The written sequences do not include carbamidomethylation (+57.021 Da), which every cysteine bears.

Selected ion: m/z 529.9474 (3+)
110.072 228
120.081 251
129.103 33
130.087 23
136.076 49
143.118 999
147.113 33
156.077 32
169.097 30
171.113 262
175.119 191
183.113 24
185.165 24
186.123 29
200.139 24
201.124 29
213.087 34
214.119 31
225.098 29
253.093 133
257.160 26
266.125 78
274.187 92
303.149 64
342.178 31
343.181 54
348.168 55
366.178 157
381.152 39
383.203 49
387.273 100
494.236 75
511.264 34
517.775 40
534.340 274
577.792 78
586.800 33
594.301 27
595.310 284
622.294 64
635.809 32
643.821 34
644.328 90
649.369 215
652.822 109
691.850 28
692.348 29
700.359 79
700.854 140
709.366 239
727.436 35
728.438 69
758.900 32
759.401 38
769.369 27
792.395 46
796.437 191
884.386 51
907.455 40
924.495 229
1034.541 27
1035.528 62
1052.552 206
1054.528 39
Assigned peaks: 175.119 [y1]; 274.187 [y2]; 387.273 [y3]; 534.340 [y4]; 649.369 [y5]; 796.437 [y6]; 924.495 [y7]; 1052.552 [y8]; 595.310 [y9 2+]; 652.822 [y10 2+]; 709.366 [y11 2+]; 758.900 [y12 2+]; 171.113 [b2]; 792.395 [b7]; 257.160 [y2-NH3]; 1034.541 [y8-H2O]; 1035.528 [y8-NH3]; 517.775 [y8-H2O 2+]; 586.800 [y9-NH3 2+]; 643.821 [y10-H2O 2+]; 700.359 [y11-H2O 2+]; 700.854 [y11-NH3 2+]; 143.118 [a2]; 225.098 [int(DH-CO)]; 253.093 [int(DH)]; 266.125 [int(HQ)]; 366.178 [int(LDH)]; 381.152 [int(DHQ)]; 494.236 [int(LDHQ)]; 110.072 [immonium H]; 120.081 [immonium F]; 759.401 [y12 2+ 13C]
Assignment: AVLDHQQFDFIVR
Match confidence: secure, 99%
PTMs: none | Share of listed intensity explained: 79% | Bonds covered: 12 of 12 | From protein: SET binding factor 1 (SBF1, A0A1D5PEM8) | Position in protein: 604-616 | Species: Gallus gallus | Residues whose order the peaks leave open: none

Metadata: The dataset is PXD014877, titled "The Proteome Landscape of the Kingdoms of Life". The sample: organism: Gallus gallus; fraction: high-pH fraction 7. Protease used: trypsin. Instrument: Q Exactive; fragmentation: HCD.